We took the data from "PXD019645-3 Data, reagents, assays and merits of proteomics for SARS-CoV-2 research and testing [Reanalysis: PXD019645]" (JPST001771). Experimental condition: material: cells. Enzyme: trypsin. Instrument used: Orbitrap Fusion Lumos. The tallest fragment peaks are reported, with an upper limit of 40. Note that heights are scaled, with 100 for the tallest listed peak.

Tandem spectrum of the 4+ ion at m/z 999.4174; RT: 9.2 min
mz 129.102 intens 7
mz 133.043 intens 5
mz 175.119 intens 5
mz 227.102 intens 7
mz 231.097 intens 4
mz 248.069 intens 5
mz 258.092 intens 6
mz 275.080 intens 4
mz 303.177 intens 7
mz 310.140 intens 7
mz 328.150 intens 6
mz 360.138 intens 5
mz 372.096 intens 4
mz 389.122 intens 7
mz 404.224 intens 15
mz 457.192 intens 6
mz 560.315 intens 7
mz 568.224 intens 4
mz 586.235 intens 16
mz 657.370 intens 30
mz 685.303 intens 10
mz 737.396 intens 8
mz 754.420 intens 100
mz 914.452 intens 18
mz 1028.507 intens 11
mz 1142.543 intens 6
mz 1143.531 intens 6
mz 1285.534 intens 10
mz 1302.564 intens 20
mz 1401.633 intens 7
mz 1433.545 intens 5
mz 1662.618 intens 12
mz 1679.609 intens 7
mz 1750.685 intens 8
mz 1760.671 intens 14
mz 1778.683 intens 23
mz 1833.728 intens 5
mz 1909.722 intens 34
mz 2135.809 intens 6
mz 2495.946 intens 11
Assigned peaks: y1 +R at 175.119; y3 +GA at 303.177; y4 +T at 404.224; y6 +GV at 560.315; y7 +P at 657.370; y8 +P at 754.420; y9 +C[+57.0215] at 914.452; y11 +NN at 1142.543; y12 +C[+57.0215] at 1302.564; y13 +V at 1401.633; b2 +SC[+57.0215] at 248.069; b14 at 1679.609; b15 +V at 1778.683; b16 +M at 1909.722; b18 +PE at 2135.809; y8-NH3 at 737.396; y12-NH3 at 1285.534; b15-H2O at 1760.671; a15 at 1750.685; PE internal at 227.102; ET internal at 231.097; PC[+57.0215] internal at 258.092; C[+57.0215]N internal at 275.080; PET-H2O internal at 310.140; PET internal at 328.150; ETE internal at 360.138; C[+57.0215]NN internal at 389.122; PETE internal at 457.192; PETEE internal at 586.235; PETEEV internal at 685.303; C(cam) immonium at 133.043
Best hit: SC[+57.0215]KPC[+57.0215]PC[+57.0215]HNGFSC[+57.0215]SVMPETEEVVC[+57.0215]NNC[+57.0215]PPGVTGAR 90%
Chemical formula: C160H252N50O56S7
Theoretical neutral mass: 3993.6453 Da
Mass error: -1.2 ppm
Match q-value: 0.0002
Measured neutral mass: 3993.640 Da
Order not fixed by the main ion series: S1-C2, K3-S14, P17-E18, T19-V22, G30-V31, G33-A34